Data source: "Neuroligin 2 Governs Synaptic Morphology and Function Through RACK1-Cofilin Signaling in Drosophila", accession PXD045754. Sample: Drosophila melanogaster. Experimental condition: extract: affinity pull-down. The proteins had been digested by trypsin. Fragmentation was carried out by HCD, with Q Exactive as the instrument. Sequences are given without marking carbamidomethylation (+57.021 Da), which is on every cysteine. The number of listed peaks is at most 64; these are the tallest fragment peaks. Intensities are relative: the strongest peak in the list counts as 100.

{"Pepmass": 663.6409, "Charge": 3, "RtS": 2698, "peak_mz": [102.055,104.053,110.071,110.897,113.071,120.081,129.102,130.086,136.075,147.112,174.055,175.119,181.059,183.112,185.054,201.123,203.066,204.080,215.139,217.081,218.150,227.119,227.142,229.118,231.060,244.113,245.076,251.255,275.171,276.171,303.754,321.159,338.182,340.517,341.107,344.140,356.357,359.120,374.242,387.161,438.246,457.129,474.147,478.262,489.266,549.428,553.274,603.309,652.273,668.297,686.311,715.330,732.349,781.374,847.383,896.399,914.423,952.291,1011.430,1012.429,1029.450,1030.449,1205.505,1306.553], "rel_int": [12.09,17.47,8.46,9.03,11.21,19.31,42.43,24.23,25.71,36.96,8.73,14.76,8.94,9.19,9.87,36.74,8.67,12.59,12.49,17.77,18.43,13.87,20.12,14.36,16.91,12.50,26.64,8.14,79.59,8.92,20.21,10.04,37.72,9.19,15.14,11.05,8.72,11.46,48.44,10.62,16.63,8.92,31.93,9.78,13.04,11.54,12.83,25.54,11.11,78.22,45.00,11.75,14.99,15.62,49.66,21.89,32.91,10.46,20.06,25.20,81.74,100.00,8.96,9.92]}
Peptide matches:
1. EGLRDDLDDIDENDVGAK (99%)
PTMs: none | Elemental formula: C80H129N23O36 | Calculated monoisotopic mass: 1987.8971 Da | Mass error: +1.9 ppm | Protein: Cytochrome P450 4g1 (Cyp4g1, Q9V3S0) | Measured neutral mass: 1987.901 Da | Stretches of unproven order: E1-D6, L7-D8
Labelled peaks:
102.055,a(1)
129.102,y(1)-H2O
130.086,y(1)-NH3
147.112,y(1)
201.123,y(2)-NH3
203.066,int DD-CO
217.081,int DE-CO
218.150,y(2)
229.118,int DL
231.060,int DD
245.076,int DE
275.171,y(3)
341.107,int DEN-H2O
359.120,int DEN
374.242,y(4)
387.161,int RDD
438.246,b(4)-H2O
474.147,int DEND
489.266,y(5)
553.274,b(5)-H2O
603.309,y(6)
668.297,b(6)-H2O
686.311,b(6)
715.330,y(7)-NH3
732.349,y(7)
781.374,b(7)-H2O
847.383,y(8)
896.399,b(8)-H2O
914.423,b(8)
1011.430,b(9)-H2O
1012.429,b(9)-NH3
1029.450,b(9)
1030.449,b(9) 13C